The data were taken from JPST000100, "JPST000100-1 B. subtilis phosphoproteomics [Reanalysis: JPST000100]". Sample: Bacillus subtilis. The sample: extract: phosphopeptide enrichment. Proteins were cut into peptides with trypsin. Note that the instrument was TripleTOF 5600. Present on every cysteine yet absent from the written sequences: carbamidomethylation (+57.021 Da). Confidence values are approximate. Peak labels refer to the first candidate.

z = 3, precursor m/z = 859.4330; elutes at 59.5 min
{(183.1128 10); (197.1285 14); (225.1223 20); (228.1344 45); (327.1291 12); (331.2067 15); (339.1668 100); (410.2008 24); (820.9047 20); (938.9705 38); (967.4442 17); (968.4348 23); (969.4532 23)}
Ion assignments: b3-H2O (339.1668), b2 (228.1344), y16++ (938.9705), b7-H2O++ (410.2008), y14++ (820.9047), y3 (331.2067)
Suggested sequence: LNETIEHVTQLADRYEFGEVGR, 60%; alternatively another sequence or form, 40%